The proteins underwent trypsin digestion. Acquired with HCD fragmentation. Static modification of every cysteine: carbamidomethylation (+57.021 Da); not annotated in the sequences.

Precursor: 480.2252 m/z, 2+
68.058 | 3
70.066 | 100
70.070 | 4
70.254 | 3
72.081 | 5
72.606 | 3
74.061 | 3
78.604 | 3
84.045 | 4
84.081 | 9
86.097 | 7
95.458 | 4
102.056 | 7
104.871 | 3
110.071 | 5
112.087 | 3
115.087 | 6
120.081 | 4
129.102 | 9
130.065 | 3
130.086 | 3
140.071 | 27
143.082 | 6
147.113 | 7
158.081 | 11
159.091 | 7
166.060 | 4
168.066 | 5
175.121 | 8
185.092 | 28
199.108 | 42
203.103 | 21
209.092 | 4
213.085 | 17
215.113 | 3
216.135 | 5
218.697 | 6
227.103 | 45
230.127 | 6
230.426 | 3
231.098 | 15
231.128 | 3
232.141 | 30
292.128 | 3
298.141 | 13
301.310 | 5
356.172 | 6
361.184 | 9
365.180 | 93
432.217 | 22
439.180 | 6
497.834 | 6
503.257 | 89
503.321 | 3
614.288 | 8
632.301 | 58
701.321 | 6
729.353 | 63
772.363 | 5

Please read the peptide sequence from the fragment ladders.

The uncharged mass of the precursor at m/z 480.2252 (2+) is 958.436 Da.

Series: y; read from: C-terminus; start: water plus a proton (19.018):
y1 175.121: +156.103 = R
y2 232.141: +57.020 = G
y3 361.184: +129.043 = E
y4 432.217: +71.033 = A
y5 503.257: +71.040 = A
y6 632.301: +129.044 = E
y7 729.353: +97.052 = P
From the last y ion to the intact peptide (MH+): 230.09 = tentatively E + T, or M + V, order unknown

Putting the steps together: [230.09]PEAAEGR. This is not a full sequence.

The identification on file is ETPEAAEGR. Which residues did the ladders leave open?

230.09: ET, 230.090 by calculation
Calculated mass 958.436 Da; observed 958.436 Da.

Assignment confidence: near certain
Fragment ions:
175.121	y1
232.141	y2
361.184	y3
432.217	y4
503.257	y5
632.301	y6
729.353	y7
365.180	y7²⁺
231.098	b2
215.113	y2-NH3
614.288	y6-H2O
356.172	y7-H2O²⁺
213.085	b2-H2O
439.180	b4-H2O
102.056	a1
203.103	a2
115.087	internal-AA-CO
143.082	internal-AA
199.108	internal-TP
209.092	internal-PE-H2O
227.103	internal-PE
298.141	internal-PEA
70.066	imm P
74.061	imm T
84.045	imm E-H2O
112.087	imm R-NH3